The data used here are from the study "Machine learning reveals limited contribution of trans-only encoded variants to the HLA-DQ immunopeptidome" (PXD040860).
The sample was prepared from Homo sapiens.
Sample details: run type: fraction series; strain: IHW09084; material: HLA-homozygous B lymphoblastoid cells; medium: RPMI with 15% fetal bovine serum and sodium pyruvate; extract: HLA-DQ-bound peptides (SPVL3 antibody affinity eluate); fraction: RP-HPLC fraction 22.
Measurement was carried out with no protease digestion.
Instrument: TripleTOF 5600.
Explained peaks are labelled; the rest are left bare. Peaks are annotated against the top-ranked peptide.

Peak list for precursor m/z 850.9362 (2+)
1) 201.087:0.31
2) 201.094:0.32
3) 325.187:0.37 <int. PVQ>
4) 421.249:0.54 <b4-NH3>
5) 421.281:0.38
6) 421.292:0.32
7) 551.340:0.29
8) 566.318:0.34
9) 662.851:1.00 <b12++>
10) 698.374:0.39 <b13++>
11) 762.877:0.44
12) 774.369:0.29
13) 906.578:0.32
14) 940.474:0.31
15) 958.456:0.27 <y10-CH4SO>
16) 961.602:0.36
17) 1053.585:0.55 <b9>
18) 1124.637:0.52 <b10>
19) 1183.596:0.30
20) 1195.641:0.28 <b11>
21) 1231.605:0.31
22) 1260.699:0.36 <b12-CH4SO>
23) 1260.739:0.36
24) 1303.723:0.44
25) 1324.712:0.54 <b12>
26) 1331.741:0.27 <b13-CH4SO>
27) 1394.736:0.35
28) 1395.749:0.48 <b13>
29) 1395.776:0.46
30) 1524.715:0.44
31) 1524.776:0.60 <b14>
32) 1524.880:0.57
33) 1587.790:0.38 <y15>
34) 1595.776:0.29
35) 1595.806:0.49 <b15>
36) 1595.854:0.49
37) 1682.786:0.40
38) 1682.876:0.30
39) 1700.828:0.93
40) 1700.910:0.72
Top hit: LPVQLQRAM[Oxidation]AAEAEAS 99%
Modified residues: oxidation on M9; Calculated monoisotopic mass: 1699.8563 Da; Precursor mass error: +0.9 ppm; Share of listed intensity explained: 41%; Bond coverage: 8 of 15; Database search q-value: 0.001; Species: Homo sapiens